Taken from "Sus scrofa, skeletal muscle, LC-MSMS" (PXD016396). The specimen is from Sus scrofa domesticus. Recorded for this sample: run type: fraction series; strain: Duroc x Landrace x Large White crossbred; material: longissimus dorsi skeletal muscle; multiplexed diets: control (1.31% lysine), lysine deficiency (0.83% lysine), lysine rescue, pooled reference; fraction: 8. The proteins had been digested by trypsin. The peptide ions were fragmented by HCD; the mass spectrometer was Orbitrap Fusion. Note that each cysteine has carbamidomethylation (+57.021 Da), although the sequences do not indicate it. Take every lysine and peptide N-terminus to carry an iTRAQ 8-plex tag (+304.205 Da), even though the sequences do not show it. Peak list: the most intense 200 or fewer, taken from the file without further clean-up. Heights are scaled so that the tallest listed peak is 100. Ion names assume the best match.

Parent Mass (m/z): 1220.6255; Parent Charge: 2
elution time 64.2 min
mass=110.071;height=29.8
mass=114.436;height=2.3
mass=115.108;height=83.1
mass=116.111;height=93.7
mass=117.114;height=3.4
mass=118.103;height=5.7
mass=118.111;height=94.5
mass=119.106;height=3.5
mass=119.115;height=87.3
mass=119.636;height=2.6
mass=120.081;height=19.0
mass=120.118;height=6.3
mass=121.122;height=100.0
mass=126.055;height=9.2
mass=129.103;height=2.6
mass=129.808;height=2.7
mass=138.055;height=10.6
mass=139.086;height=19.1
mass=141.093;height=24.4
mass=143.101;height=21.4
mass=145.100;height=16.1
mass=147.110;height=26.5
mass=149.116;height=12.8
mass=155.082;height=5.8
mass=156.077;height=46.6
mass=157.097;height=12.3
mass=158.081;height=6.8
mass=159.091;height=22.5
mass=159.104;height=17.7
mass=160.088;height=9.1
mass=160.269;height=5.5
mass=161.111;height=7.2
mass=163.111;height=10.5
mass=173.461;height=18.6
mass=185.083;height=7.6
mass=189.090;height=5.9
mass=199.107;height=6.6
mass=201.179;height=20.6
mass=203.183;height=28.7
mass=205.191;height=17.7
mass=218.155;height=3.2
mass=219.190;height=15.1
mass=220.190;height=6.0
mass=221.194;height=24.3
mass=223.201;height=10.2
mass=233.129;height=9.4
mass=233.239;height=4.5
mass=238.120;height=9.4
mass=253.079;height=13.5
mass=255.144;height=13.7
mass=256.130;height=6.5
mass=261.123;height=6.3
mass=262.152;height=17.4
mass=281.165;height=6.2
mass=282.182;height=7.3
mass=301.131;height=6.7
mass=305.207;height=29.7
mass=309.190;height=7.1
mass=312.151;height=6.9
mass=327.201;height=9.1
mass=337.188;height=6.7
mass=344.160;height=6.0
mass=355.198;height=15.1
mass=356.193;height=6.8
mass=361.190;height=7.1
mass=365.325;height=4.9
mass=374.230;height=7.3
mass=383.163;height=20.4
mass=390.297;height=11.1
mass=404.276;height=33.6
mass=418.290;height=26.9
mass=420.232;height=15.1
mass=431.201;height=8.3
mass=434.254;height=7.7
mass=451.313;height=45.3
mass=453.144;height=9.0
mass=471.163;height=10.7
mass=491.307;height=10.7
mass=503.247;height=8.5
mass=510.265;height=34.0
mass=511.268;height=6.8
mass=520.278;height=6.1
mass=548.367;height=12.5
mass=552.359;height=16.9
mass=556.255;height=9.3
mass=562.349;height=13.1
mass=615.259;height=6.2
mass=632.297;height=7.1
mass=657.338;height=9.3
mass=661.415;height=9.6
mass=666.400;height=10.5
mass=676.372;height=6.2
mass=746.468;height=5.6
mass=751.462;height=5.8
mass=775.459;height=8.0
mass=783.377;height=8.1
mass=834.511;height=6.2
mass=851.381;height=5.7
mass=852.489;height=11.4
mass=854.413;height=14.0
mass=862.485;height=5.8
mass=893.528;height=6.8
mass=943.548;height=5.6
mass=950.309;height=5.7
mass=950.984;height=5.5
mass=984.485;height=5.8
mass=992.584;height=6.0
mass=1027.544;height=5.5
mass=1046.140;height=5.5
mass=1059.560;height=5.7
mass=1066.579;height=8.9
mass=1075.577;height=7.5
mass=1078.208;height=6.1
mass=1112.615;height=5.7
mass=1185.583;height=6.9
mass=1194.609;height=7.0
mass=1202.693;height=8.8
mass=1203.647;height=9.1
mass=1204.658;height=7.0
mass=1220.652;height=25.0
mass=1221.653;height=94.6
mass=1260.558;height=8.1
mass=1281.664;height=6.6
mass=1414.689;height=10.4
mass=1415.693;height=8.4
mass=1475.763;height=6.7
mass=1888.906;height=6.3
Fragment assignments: 156.077 [y_1] | 255.144 [y_2] | 356.193 [y_3] | 510.265 [y_5] | 657.338 [y_6] | 404.276 [b_1] | 491.307 [b_2] | 562.349 [b_3] | 661.415 [b_4] | 775.459 [b_5] | 862.485 [b_6] | 1066.579 [b_8] | 1281.664 [b_10] | 238.120 [PGT-H2O internal] | 256.130 [PGT internal] | 355.198 [PGTV internal] | 503.247 [PYLE internal] | 110.071 [H immonium] | 115.108 [tag reporter] | 116.111 [tag reporter] | 117.114 [tag reporter] | 118.103 [tag reporter] | 118.111 [tag reporter] | 119.106 [tag reporter] | 119.115 [tag reporter] | 120.118 [tag reporter] | 121.122 [tag reporter] | 511.268 [y_5 isotope]
Suggested sequence: VSAVNSFGQSPYLEFPGTVH, 99%
Formula: C105[13C]7H166N27[15N]O33
Calculated monoisotopic mass: 2439.2377 Da
Explained intensity: 40%
Specificity: one end was not made by the enzyme